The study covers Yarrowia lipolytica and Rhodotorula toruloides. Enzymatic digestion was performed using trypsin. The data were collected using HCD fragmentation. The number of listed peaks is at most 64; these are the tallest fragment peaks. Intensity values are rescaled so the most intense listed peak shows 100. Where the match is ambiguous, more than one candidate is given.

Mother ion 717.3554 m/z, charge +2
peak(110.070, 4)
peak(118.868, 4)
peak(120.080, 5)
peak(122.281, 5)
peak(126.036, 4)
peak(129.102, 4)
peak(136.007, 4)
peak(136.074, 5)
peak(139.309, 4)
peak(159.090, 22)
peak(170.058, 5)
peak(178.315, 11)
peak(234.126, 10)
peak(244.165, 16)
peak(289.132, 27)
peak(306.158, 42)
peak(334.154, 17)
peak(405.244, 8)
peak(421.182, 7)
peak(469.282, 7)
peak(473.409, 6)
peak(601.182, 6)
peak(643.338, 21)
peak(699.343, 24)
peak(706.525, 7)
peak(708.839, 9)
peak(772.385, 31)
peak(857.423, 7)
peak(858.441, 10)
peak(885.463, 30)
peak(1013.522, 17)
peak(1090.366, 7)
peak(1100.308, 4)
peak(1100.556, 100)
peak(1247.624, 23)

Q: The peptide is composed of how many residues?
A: 13 residues long.

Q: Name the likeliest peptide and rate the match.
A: WFSQLESSGPAPK
Estimated confidence: very high, 99%

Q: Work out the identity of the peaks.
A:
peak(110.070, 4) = ?
peak(118.868, 4) = ?
peak(120.080, 5) = immonium F
peak(122.281, 5) = ?
peak(126.036, 4) = ?
peak(129.102, 4) = y1-H2O
peak(136.007, 4) = ?
peak(136.074, 5) = ?
peak(139.309, 4) = ?
peak(159.090, 22) = immonium W
peak(170.058, 5) = ?
peak(178.315, 11) = ?
peak(234.126, 10) = ?
peak(244.165, 16) = y2
peak(289.132, 27) = ?
peak(306.158, 42) = a2
peak(334.154, 17) = b2
peak(405.244, 8) = ?
peak(421.182, 7) = b3
peak(469.282, 7) = ?
peak(473.409, 6) = ?
peak(601.182, 6) = ?
peak(643.338, 21) = y7
peak(699.343, 24) = ?
peak(706.525, 7) = ?
peak(708.839, 9) = precursor-NH3 2+
peak(772.385, 31) = y8
peak(857.423, 7) = ?
peak(858.441, 10) = ?
peak(885.463, 30) = y9
peak(1013.522, 17) = y10
peak(1090.366, 7) = ?
peak(1100.308, 4) = ?
peak(1100.556, 100) = y11
peak(1247.624, 23) = y12